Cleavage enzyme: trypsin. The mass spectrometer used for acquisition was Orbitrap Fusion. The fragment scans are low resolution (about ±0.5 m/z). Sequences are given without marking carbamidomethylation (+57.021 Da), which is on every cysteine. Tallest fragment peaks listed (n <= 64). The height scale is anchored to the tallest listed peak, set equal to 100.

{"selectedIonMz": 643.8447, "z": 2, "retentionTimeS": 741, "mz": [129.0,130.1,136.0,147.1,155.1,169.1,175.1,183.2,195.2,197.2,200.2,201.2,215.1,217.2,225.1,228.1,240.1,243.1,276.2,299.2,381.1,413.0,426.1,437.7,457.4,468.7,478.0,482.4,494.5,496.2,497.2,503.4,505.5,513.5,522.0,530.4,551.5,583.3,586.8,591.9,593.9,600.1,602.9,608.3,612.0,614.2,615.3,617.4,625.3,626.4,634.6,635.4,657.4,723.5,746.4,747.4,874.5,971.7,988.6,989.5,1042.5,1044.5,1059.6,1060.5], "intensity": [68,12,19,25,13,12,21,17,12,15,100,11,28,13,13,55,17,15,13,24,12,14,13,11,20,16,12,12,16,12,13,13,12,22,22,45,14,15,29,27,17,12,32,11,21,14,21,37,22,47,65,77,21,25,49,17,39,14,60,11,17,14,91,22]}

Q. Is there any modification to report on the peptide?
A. Modifications to report: none.

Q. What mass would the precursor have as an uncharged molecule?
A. Applying (m/z − 1.00728) × 2 yields 1285.675 Da.

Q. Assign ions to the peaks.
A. 200.2 a2; 1059.6 y9; 634.6 precursor-H2O++; 988.6 y8; 228.1 b2; 746.4 y6; 530.4 y9++; 874.5 y7; 617.4 y5; 586.8 y10++; 299.2 b3; 1060.5 y9 isotope; 175.1 y1; 1042.5 y9-NH3; 747.4 y6 isotope; 503.4 y4; 276.2 y2; 437.7 y7++; 989.5 y8 isotope

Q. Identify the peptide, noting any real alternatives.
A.
1. NLANKENNITR | 0.99